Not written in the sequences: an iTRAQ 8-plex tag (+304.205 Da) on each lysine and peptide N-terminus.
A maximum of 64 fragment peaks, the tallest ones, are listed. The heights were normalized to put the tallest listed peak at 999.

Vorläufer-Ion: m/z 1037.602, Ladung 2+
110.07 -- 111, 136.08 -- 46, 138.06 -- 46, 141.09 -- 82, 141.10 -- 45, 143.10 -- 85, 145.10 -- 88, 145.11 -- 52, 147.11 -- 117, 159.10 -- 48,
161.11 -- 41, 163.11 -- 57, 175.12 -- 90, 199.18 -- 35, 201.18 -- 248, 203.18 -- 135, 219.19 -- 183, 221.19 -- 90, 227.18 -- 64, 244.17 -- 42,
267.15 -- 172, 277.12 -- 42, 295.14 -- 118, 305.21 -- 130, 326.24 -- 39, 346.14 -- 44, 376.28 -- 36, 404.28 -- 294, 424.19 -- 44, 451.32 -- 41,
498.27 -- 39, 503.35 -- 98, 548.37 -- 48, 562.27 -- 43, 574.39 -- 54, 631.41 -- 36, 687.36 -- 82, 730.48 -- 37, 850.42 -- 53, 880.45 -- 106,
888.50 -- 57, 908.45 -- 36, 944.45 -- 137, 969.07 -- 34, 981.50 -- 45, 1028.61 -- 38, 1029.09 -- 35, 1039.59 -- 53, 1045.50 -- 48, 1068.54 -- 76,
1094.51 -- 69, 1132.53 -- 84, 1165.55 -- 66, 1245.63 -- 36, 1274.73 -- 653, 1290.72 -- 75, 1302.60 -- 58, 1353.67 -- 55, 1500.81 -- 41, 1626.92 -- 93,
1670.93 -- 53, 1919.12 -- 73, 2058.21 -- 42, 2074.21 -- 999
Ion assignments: no ion series assigned
Candidates: not identified
Precursor neutral mass: 2073.189 Da

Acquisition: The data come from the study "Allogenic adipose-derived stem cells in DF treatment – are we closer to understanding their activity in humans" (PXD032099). In terms of species, the sample is from Homo sapiens. A non-randomized clinical trial compared topical allogeneic adipose-derived stem cells in fibrin gel with fibrin gel alone for neuropathic diabetic foot ulcers. Wound scrapings from a subset of patients in each group were collected before (day 0) and one week after (day 7) application and profiled by iTRAQ proteomics to find proteins linked to healing. Recorded for this sample: material: wound scraping; clinical group: neuropathic diabetic foot ulcer. Protein digestion was performed with trypsin. For these measurements the instrument was Q Exactive. Processing: isotope clusters collapsed and converted to charge 1; other peaks left as measured.